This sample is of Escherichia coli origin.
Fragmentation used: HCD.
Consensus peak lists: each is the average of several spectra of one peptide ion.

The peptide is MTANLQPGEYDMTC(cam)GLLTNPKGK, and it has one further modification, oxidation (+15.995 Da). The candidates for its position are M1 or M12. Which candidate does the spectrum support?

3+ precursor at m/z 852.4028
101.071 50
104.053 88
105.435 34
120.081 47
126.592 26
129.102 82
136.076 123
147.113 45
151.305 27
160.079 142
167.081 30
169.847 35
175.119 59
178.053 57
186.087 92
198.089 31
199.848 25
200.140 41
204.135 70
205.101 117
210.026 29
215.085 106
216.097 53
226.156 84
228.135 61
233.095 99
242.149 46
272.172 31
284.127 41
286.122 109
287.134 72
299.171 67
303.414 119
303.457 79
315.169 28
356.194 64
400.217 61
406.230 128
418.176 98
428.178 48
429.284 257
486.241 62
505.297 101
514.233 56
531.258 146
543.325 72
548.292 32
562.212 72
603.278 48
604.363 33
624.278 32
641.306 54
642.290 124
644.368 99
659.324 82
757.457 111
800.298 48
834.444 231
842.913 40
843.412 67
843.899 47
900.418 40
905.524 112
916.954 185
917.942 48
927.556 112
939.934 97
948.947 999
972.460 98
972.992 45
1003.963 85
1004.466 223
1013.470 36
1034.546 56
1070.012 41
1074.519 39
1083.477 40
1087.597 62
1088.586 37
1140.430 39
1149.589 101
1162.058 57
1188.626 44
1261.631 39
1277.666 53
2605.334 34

The modified site is M12, giving MTANLQPGEYDM(ox)TC(cam)GLLTNPKGK. A fit to b_2 at 233.095, b_5 at 531.258 and y_17²⁺ at 948.947 is obtained with M12 and not with M1.

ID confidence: 99%
Explained peaks:
- 101.07: immonium Q
- 104.05: immonium M
- 129.10: y_1-H2O
- 136.08: immonium Y
- 147.11: y_1
- 186.09: internal AN
- 198.09: internal TN-H2O
- 200.14: internal NL-CO
- 204.14: y_2
- 205.10: a_2
- 215.09: b_2-H2O
- 216.10: internal TN
- 226.16: internal PK
- 228.14: internal NL
- 233.10: b_2
- 242.15: internal LQ
- 284.13: internal PGE
- 286.12: b_3-H2O
- 287.13: internal TAN
- 299.17: internal ANL
- 356.19: internal NLQ
- 400.22: internal TANL
- 418.18: b_4
- 429.28: y_4
- 514.23: b_5-NH3
- 531.26: b_5
- 543.33: y_5
- 562.21: internal PGEYD
- 641.31: b_6-H2O
- 642.29: b_6-NH3
- 644.37: y_6
- 659.32: b_6
- 757.46: y_7
- 900.42: y_16²⁺
- 916.95: y_17-CH4SO²⁺
- 927.56: y_9
- 939.93: y_17-H2O²⁺
- 948.95: y_17²⁺
- 1003.96: y_18-H2O²⁺
- 1004.47: y_18-NH3²⁺
- 1087.60: y_10
- 1088.59: y_10 isotope
- 1162.06: y_21²⁺